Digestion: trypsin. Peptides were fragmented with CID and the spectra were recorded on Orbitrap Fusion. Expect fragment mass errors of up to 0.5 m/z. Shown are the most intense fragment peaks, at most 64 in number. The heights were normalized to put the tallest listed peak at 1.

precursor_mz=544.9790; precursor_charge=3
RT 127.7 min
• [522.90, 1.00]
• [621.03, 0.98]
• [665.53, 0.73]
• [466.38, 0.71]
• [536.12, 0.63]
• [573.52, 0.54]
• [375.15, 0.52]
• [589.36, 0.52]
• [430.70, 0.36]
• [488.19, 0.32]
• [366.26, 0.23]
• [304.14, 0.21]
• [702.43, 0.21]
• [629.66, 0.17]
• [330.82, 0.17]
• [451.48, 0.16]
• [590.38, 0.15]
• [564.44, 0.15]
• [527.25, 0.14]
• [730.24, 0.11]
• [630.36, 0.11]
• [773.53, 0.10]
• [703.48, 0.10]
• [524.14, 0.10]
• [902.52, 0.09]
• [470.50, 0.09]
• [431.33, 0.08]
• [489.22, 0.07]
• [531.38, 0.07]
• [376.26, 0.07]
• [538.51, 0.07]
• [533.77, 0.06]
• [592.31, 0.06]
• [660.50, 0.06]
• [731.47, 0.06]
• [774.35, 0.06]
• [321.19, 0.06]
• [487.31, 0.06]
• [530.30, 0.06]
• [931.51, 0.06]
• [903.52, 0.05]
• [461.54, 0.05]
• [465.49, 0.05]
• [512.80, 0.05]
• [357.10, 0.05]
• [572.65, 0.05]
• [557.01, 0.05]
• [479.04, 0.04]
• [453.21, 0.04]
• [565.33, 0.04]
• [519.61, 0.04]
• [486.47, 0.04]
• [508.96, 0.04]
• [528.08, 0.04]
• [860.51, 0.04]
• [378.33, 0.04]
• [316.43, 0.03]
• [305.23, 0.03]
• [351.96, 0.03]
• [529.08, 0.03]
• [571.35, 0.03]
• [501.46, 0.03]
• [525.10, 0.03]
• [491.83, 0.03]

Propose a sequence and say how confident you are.
[+304.2071]-QNLAEAITLAER (very high, 99%)

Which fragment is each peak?
  304.14 y2
  375.15 y3
  488.19 y4
  589.36 y5
  702.43 y6
  773.53 y7
  902.52 y8
  487.31 y9^2
  660.50 b3
  330.82 b3^2
  366.26 b4^2
  860.51 b5
  931.51 b6
  466.38 b6^2
  522.90 b7^2
  573.52 b8^2
  630.36 b9^2
  665.53 b10^2
  730.24 b11^2
  571.35 y5-18
  530.30 b2-17
  564.44 b8-18^2
  621.03 b9-18^2
  376.26 y3 iso1
  489.22 y4 iso1
  590.38 y5 iso1
  774.35 y7 iso1
  903.52 y8 iso1

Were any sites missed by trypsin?
No site was missed.

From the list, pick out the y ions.
y2, y3, y4, y5, y6, y7, y8 and y9.